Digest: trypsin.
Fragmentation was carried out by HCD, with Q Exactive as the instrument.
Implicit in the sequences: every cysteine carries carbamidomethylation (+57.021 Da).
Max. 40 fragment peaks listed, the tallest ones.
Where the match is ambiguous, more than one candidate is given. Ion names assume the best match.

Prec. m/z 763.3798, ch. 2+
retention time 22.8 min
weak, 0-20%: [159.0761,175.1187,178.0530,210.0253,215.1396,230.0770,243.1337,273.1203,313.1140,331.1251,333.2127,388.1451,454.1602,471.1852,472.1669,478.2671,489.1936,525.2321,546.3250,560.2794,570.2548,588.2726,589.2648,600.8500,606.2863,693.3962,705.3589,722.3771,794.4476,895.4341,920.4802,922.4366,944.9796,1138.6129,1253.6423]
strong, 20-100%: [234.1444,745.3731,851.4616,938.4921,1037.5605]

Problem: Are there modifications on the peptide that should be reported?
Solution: No, none.

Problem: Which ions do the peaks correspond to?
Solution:
234.1444	y2
333.2127	y3
546.3250	y5
693.3962	y6
794.4476	y7
851.4616	y8
938.4921	y9
1037.5605	y10
1138.6129	y11
1253.6423	y12
159.0761	b2
273.1203	b3
388.1451	b4
489.1936	b5
920.4802	y9-H2O
471.1852	b5-H2O
472.1669	b5-NH3
570.2548	b6-H2O
230.0770	int. ND
313.1140	int. NDT-H2O
331.1251	int. NDT

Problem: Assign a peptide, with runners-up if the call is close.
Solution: SANDTVSGTFNVVSK (prob. 99%)

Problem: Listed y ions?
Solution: y2, y3, y5, y6, y7, y8, y9, y10, y11 and y12.

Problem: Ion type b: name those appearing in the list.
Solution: b2, b3, b4 and b5.

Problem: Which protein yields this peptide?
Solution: Vesicle transport protein (LOC104221956, A0A1U7VYH0, Nicotiana sylvestris), residues 62 to 76; number of other genes with the same peptide: 1.

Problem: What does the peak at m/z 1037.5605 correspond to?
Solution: m/z 1037.5605 is y10: the last 10 residues (VSGTFNVVSK), charge 1+.